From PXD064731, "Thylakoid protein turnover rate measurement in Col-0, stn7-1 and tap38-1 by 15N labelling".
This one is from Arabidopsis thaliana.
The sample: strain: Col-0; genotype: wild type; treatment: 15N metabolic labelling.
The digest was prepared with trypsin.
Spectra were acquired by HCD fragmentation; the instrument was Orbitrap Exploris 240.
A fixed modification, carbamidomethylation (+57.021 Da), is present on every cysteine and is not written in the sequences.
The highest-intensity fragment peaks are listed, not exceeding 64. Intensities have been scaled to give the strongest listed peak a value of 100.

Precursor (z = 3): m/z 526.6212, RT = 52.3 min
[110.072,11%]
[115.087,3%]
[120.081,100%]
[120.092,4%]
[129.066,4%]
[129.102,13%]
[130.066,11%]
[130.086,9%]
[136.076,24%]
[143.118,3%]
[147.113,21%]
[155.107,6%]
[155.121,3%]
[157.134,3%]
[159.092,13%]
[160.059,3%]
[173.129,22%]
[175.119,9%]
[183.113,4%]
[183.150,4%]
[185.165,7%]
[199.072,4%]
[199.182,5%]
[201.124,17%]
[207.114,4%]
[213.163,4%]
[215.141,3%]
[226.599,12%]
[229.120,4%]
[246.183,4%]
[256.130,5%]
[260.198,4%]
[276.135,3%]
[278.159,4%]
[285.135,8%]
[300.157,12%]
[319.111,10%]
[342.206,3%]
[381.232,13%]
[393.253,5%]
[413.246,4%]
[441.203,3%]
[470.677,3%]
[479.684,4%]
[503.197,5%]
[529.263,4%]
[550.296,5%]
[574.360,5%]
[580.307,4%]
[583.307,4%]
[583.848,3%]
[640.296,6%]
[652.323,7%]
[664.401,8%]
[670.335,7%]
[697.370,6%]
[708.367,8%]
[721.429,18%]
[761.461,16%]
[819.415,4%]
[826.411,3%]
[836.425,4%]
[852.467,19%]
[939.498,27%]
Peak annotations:
110.072: H immonium
120.081: F immonium
129.102: y1-H2O
130.086: y1-NH3
147.113: y1
246.183: y2
256.130: int(PSA)
285.135: b2
381.232: y7++
393.253: y3
583.307: b5
652.323: b6-H2O
664.401: y6
670.335: b6
761.461: y7
Peptide: FHQGLSFPSAIFVK
Assignment confidence: high
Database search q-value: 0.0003